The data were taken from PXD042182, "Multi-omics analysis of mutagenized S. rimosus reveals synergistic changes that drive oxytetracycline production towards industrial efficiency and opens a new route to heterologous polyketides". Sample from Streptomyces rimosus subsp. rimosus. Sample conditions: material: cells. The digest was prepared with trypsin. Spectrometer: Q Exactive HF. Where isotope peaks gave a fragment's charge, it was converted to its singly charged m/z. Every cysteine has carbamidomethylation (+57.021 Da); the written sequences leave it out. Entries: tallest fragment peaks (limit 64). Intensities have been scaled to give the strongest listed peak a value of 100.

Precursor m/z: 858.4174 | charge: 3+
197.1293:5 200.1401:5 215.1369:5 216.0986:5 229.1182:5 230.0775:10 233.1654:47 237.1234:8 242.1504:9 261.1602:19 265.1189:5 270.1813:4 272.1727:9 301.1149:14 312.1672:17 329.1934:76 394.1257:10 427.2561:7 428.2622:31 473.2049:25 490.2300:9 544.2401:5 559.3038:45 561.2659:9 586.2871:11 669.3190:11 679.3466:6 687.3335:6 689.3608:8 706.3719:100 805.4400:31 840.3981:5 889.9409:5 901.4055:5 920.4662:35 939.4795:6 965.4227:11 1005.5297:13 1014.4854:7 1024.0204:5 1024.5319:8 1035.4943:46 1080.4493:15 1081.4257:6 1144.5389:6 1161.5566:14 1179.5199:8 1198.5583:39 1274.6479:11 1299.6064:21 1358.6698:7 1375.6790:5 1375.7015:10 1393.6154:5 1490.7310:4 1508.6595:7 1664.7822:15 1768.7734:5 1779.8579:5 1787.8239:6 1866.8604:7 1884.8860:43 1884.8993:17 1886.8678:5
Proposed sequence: FLNDAKPPYDLTYDDVFMVPGR
How sure: 0.99
Theoretical neutral mass: 2572.2308 Da | Mass error: -0.2 ppm | Bond coverage: 15 of 21 | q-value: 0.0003 | From protein: GMP reductase (guaB3, A0ABY3ZAC7) | Location: 3-24 | Protein's organism: Streptomyces rimosus | Order taken from the database: F1-L2, N3-D4, P8-D10, P20-R22
Matched peaks:
mz,ion
197.13,internal VP
200.14,internal AK
229.12,internal DL
230.08,internal ND
233.17,a(2)
237.12,internal TY-CO
261.16,b(2)
265.12,internal TY
301.11,internal NDA
312.17,y(3)-NH3
329.19,y(3)
394.13,internal YDD
428.26,y(4)
473.20,b(4)-NH3
490.23,b(4)
544.24,b(5)-NH3
559.30,y(5)
561.27,b(5)
586.29,internal PPYDL
679.35,b(12)-H2O++
687.33,internal PPYDLT
689.36,b(6)
706.37,y(6)
805.44,y(7)
920.47,y(8)
1035.49,y(9)
1144.54,b(10)-NH3
1161.56,b(10)
1198.56,y(10)
1274.65,b(11)
1299.61,y(11)
1358.67,b(12)-NH3
1375.68,b(12)
1787.82,y(15)
1866.86,y(16)-H2O
1884.89,y(16)